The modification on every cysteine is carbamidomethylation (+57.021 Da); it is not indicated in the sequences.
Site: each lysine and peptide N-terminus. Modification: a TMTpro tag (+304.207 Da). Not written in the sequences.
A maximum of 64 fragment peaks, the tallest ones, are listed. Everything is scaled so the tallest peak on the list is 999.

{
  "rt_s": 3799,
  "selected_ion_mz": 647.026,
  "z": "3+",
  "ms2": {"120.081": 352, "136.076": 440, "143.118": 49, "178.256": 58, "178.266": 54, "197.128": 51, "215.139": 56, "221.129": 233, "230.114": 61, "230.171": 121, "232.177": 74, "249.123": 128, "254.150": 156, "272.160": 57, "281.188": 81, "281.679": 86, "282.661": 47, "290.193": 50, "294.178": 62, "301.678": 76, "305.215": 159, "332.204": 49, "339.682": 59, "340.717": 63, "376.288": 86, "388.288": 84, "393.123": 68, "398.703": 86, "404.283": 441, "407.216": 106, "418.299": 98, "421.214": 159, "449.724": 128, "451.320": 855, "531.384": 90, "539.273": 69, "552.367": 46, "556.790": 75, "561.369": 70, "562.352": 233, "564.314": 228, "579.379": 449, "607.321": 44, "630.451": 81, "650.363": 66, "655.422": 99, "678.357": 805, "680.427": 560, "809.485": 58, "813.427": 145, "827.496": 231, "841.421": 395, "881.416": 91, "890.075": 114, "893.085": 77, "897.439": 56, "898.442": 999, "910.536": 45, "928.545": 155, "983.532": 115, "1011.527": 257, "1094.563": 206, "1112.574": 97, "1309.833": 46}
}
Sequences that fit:
  VCNYGLTFTQK [99%]
Formula: C75[13C]14H141N17[15N]4O24S | Theoretical neutral mass: 1938.0530 Da | Intensity explained: 79% | Cleavages seen: 10 of 10 | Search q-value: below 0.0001 | From protein: Non-selective voltage-gated ion channel VDAC3 (Vdac3, Q60931) | Protein positions: 64-74
Assignments: 120.081 -> Imm-F | 136.076 -> Imm-Y | 197.128 -> internal-LT-H2O | 215.139 -> internal-LT | 221.129 -> internal-TF-CO | 230.114 -> internal-TQ | 249.123 -> internal-TF | 254.150 -> internal-GLT-H2O | 272.160 -> internal-GLT | 281.679 -> y2-NH3 2+ | 290.193 -> y2 2+ | 305.215 -> intact tag | 332.204 -> y3-NH3 2+ | 340.717 -> y3 2+ | 376.288 -> a1 | 404.283 -> b1 | 451.320 -> y1 | 561.369 -> y2-H2O | 562.352 -> y2-NH3 | 564.314 -> b2 | 579.379 -> y2 | 650.363 -> a3 | 678.357 -> b3 | 680.427 -> y3 | 809.485 -> y4-H2O | 813.427 -> a4 | 827.496 -> y4 | 841.421 -> b4 | 881.416 -> b5-NH3 | 898.442 -> b5 | 910.536 -> y5-H2O | 928.545 -> y5 | 983.532 -> a6 | 1011.527 -> b6 | 1094.563 -> b7-H2O | 1112.574 -> b7

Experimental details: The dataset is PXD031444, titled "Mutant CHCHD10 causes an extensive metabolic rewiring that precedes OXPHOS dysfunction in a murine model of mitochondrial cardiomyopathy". This sample is of Mus musculus origin. The sample: material: heart. The protease here was trypsin. The instrument in this experiment was Orbitrap Fusion Lumos; ions were fragmented by HCD.